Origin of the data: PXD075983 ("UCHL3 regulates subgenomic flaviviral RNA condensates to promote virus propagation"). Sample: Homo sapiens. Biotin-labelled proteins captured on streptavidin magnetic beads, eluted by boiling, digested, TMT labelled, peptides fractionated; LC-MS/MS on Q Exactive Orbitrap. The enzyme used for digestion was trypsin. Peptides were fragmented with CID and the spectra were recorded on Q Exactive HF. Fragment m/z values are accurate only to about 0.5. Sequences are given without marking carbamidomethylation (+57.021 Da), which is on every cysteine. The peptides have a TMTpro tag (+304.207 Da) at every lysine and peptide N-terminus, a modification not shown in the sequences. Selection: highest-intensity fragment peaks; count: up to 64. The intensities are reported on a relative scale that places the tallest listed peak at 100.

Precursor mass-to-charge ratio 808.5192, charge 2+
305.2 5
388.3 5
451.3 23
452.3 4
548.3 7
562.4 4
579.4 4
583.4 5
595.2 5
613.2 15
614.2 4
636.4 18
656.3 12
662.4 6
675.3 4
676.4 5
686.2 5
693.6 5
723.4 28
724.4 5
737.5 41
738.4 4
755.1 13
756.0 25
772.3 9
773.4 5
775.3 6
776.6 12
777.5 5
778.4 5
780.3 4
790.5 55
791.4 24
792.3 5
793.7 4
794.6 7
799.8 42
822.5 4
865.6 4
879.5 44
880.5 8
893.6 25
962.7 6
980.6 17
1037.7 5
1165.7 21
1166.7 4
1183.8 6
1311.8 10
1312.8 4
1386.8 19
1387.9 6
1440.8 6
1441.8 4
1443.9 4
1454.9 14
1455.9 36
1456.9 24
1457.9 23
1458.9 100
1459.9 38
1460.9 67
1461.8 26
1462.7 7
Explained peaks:
| m/z | ion |
|---|---|
| 451.3 | y1 |
| 579.4 | y2 |
| 636.4 | y3 |
| 723.4 | y4 |
| 822.5 | y5 |
| 879.5 | y6 |
| 737.5 | b1 |
| 794.6 | b2 |
| 893.6 | b3 |
| 980.6 | b4 |
| 1037.7 | b5 |
| 1165.7 | b6 |
| 562.4 | y2-NH3 |
| 776.6 | b2-H2O |
| 962.7 | b4-H2O |
| 865.6 | a3 |
| 799.8 | precursor-H2O^2 |
| 452.3 | y1 iso1 |
| 724.4 | y4 iso1 |
| 738.4 | b1 iso1 |
| 880.5 | y6 iso1 |
| 1166.7 | b6 iso1 |
Peptide: KGVSGQK, 99%
Mods: only the fixed ones | Molecular formula: C53[13C]21H129N13[15N]6O19 | Calculated monoisotopic mass: 1615.0239 Da | Matched intensity: 34% | From protein: Ubiquitin-associated protein 2-like (UBAP2L, Q14157) | Organism: Homo sapiens | Neutral mass: 1615.024 Da | Order taken from the database: none